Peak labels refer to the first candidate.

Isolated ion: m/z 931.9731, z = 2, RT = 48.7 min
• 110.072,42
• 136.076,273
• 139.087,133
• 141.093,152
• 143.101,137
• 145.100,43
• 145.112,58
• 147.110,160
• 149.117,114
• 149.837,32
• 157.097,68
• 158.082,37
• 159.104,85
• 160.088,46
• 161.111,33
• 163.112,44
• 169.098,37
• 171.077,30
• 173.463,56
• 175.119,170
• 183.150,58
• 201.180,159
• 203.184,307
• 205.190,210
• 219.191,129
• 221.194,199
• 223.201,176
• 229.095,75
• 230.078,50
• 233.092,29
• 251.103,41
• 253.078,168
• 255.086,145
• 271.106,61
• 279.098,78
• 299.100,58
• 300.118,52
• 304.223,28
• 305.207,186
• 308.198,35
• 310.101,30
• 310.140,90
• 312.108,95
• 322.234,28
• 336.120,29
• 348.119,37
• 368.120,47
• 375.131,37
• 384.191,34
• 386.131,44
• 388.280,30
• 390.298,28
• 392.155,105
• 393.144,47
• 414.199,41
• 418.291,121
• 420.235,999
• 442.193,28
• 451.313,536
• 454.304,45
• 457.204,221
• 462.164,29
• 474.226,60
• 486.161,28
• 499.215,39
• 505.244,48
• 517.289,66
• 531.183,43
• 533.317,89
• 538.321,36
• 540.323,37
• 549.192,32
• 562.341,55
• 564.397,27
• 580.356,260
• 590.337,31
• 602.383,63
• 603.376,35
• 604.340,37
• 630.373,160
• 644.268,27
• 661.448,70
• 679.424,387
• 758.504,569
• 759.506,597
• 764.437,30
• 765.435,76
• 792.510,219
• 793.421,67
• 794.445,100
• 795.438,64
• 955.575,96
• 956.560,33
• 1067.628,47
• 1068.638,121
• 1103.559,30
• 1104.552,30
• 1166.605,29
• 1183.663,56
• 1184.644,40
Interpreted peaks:
y1 +K(itraq8) 451.313
y2 +E 580.356
y3 +V 679.424
y4 +I 792.510
y5 +Y 955.575
y7 +NN 1183.663
b2 +YD 279.098
b3 +G 336.120
b4 +G 393.144
y2-18 562.341
b4-18 375.131
b5-18 462.164
b6-18 549.192
a2 251.103
int(DGG) 230.078
int(NNY) 392.155
Imm-Y 136.076
Leading candidate: YDGGSSINNYIVEK(itraq8)
Match confidence: very strong, 99%
Runners-up: none in contention
Mass error: -2.6 ppm; Explained intensity: 22%; Bond coverage: 9 of 13; Neutral mass: 1861.932 Da

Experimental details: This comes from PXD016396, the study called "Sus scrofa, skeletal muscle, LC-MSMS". This one is from Sus scrofa domesticus. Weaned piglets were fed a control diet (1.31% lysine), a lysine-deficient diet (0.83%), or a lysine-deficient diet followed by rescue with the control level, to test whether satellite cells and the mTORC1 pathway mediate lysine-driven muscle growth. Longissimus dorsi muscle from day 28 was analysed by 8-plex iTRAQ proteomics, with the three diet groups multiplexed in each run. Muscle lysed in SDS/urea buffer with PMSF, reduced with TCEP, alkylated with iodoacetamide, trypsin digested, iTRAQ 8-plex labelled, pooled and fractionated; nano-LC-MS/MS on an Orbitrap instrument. The sample: run type: fraction series; strain: Duroc x Landrace x Large White crossbred; material: longissimus dorsi skeletal muscle; multiplexed diets: control (1.31% lysine), lysine deficiency (0.83% lysine), lysine rescue, pooled reference; fraction: 10. The digestion used trypsin. Instrument: Orbitrap Fusion (fragmentation by HCD).